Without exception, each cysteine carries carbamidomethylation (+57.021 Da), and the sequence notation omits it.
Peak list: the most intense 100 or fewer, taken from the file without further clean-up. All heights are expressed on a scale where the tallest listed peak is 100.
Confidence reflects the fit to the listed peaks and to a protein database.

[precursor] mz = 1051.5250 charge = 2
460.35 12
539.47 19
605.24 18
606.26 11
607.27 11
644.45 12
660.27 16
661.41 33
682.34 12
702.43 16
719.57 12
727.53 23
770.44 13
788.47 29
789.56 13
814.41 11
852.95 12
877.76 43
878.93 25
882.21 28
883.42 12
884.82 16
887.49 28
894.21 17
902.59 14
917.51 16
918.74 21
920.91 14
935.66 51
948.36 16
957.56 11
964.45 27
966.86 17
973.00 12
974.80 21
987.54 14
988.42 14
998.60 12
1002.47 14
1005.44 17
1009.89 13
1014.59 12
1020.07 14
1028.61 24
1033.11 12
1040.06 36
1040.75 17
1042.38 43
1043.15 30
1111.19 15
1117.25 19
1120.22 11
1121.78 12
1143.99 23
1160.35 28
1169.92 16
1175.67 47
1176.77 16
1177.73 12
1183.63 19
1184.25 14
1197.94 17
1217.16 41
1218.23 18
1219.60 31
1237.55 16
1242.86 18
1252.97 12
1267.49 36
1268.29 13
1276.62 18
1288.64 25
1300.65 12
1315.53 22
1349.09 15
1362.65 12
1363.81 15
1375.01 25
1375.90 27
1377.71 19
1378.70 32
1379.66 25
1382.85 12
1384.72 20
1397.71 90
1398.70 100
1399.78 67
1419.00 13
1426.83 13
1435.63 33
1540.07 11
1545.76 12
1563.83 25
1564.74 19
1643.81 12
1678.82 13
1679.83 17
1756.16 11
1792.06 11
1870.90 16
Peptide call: VPNIDQFIEEEGATVLN(deam)GR [98%]
Modified residues: deamidation on N17 | Chemical formula: C91H144N24O33 | Calculated mass: 2101.0328 Da | Explained intensity: 19% | Neutral mass: 2101.035 Da
What each peak is: 1175.67 [y11]; 1042.38 [parent-H2O^2]; 1435.63 [y13]; 788.47 [y8]; 1563.83 [y14]; 1288.64 [y12]; 1028.61 [a9 or y10-H2O]; 1564.74 [y14 iso1]; 1679.83 [y15 iso1]; 917.51 [y9]; 1870.90 [b17]; 660.27 [y6]; 1176.77 [y11 iso1]; 770.44 [y8-H2O]; 1678.82 [y15]; 789.56 [y8 iso1]; 1545.76 [y14-H2O]; 460.35 [y4]; 814.41 [b7]

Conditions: The biological source of the sample is Eubacterium limosum. Recorded for this sample: strain: ATCC 8486; material: cells; medium: defined medium with 50 mM proline betaine; treatment: growth substrate proline betaine. Protease: trypsin. MS instrument: Orbitrap Fusion. Fragment masses are of low resolution, good to about 0.5 m/z.